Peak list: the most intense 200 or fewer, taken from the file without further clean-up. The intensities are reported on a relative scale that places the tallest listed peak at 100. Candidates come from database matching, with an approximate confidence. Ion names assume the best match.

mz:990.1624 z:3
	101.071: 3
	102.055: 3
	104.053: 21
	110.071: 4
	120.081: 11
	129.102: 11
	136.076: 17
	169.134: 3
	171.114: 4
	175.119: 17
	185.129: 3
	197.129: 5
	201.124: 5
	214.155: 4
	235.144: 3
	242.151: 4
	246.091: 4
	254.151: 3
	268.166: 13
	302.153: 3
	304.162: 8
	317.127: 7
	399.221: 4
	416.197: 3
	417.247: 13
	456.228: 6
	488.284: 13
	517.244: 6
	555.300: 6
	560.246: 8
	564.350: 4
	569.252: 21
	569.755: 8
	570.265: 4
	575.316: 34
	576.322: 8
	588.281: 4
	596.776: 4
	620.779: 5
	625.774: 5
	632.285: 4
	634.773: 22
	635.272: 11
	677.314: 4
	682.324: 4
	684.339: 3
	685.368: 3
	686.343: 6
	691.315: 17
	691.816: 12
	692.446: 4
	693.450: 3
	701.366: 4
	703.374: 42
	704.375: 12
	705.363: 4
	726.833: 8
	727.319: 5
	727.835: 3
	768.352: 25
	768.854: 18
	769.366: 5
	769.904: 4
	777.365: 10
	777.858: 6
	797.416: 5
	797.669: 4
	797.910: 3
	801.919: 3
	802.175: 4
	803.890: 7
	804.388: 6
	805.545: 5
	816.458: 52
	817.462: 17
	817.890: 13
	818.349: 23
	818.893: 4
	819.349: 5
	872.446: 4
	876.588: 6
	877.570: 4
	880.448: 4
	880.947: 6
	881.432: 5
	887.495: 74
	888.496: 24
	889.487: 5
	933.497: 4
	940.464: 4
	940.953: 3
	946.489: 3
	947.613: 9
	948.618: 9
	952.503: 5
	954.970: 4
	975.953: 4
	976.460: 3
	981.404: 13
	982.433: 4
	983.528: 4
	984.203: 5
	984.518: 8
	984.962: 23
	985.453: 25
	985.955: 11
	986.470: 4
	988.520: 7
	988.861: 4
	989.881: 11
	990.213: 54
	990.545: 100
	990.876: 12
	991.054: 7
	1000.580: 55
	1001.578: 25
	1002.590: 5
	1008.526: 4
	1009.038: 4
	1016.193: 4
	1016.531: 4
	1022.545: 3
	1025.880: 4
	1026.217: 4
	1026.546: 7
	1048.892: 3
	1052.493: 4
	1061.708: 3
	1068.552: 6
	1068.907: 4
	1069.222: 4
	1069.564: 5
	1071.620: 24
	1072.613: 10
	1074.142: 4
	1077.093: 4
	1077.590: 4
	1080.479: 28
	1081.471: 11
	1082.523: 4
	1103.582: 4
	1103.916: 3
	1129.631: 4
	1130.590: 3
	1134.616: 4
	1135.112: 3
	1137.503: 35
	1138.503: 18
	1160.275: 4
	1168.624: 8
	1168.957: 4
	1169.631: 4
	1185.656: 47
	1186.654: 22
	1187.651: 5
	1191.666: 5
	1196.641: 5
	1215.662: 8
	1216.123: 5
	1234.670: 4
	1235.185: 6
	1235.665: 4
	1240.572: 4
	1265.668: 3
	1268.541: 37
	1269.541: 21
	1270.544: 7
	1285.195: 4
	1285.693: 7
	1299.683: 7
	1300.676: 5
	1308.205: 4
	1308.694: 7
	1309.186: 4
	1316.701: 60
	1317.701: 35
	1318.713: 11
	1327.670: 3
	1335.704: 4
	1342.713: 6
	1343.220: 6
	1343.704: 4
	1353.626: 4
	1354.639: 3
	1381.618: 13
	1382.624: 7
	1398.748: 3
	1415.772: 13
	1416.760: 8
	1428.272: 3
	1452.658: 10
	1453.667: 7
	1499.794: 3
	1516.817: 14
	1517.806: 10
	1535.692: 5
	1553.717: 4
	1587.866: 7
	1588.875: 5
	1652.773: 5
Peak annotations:
887.495 → y8
1316.701 → y12
1000.580 → y9
816.458 → y7
1185.656 → y11
703.374 → y6
1268.541 → b12
1317.701 → y12 M+1
1137.503 → b11
575.316 → y5
1080.479 → b10
768.352 → b15-H2O 2+
1001.578 → y9 M+1
888.496 → y8 M+1
1071.620 → y10
984.962 → b19 2+
818.349 → b8
634.773 → b12 2+
1186.654 → y11 M+1
1269.541 → b12 M+1
104.053 → Imm-M
569.252 → b11 2+
1138.503 → b11 M+1
768.854 → b15-H2O 2+ M+1
136.076 → Imm-Y
817.462 → y7 M+1
175.119 → y1
691.315 → b13 2+
1516.817 → y14
488.284 → y4
817.890 → b16-H2O 2+
981.404 → b9
417.247 → y3
1381.618 → b13
1415.772 → y13
704.375 → y6 M+1
691.816 → b13 2+ M+1
635.272 → b12 2+ M+1
1318.713 → y12 M+2
1452.658 → b14
777.365 → b15 2+
576.322 → y5 M+1
304.162 → y2
1168.624 → y11-NH3
726.833 → b14 2+
569.755 → b11 2+ M+1
560.246 → b11-H2O 2+
1587.866 → y15
1382.624 → b13 M+1
1453.667 → b14 M+1
1299.683 → y12-NH3
1270.544 → b12 M+2
317.127 → MNA internal
686.343 → y6-NH3
1652.773 → b16
1588.875 → y15 M+1
1535.692 → b15-H2O
819.349 → b8 M+1
1187.651 → y11 M+2
1002.590 → y9 M+2
625.774 → b12-H2O 2+
201.124 → TV internal
1300.676 → y12-NH3 M+1
632.285 → b6
214.155 → LQ-CO internal
242.151 → LQ internal
246.091 → MN internal
1169.631 → y11-NH3 M+1
1553.717 → b15
975.953 → b19-H2O 2+
1353.626 → a13
101.071 → Imm-Q
185.129 → LA internal
1398.748 → y13-NH3
1499.794 → y14-NH3
302.153 → GML internal
416.197 → VMNA internal
102.055 → Imm-E
685.368 → y6-H2O
976.460 → b19-H2O 2+ M+1
1354.639 → a13 M+1
Possible peptides: {"GMDRATADYVGMLATVMNALALQSALER": "99%"}
Mods: none
Monoisotopic mass: 2967.4616 Da
Precursor error: +1.3 ppm
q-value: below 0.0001
Protein's organism: Akkermansia muciniphila
Precursor neutral mass: 2967.465 Da
Residues whose order the peaks leave open: G1-T6, A7-D8

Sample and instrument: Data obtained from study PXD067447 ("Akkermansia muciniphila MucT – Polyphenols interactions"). Origin (species): Akkermansia muciniphila ATCC BAA-835. Sample conditions: strain: MucT (ATCC BAA-835); material: cells; medium: basal medium; treatment: vehicle control; time: 21 h. Proteins were proteolysed with trypsin. Tandem mass spectra were obtained on Orbitrap Exploris 480 by means of HCD fragmentation.